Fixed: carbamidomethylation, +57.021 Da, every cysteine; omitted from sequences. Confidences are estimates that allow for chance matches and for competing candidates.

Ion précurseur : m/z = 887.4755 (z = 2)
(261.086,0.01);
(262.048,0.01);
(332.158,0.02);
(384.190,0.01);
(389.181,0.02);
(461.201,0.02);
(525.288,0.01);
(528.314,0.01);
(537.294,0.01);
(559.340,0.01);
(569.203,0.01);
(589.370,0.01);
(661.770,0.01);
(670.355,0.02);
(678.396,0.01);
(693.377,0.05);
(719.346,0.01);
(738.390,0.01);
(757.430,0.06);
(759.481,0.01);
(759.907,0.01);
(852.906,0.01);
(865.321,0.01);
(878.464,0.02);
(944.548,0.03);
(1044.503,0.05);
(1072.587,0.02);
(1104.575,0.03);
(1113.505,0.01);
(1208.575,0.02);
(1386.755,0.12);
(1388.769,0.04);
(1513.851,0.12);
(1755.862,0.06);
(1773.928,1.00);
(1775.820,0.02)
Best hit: MEKPLACGQAVSITIR (probable)
Explained intensity: 72%
Backbone bonds with an ion: 6 of 15
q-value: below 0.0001
Stretches of unproven order: M1-E2, P4-A6, G8-Q9, A10-V11, S12-R16
Ion assignments:
(261.086,0.01) <b2>;
(262.048,0.01) <?>;
(332.158,0.02) <?>;
(384.190,0.01) <?>;
(389.181,0.02) <b3>;
(461.201,0.02) <?>;
(525.288,0.01) <?>;
(528.314,0.01) <?>;
(537.294,0.01) <?>;
(559.340,0.01) <?>;
(569.203,0.01) <?>;
(589.370,0.01) <y5>;
(661.770,0.01) <?>;
(670.355,0.02) <b6>;
(678.396,0.01) <?>;
(693.377,0.05) <y13++>;
(719.346,0.01) <?>;
(738.390,0.01) <?>;
(757.430,0.06) <y14++>;
(759.481,0.01) <y7>;
(759.907,0.01) <?>;
(852.906,0.01) <?>;
(865.321,0.01) <?>;
(878.464,0.02) <p-H2O++>;
(944.548,0.03) <y9>;
(1044.503,0.05) <?>;
(1072.587,0.02) <?>;
(1104.575,0.03) <y10>;
(1113.505,0.01) <?>;
(1208.575,0.02) <?>;
(1386.755,0.12) <?>;
(1388.769,0.04) <?>;
(1513.851,0.12) <y14>;
(1755.862,0.06) <?>;
(1773.928,1.00) <p>;
(1775.820,0.02) <?>

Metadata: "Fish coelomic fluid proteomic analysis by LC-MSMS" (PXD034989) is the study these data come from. Protein cleavage by trypsin. The mass spectrometer used for acquisition was timsTOF Pro.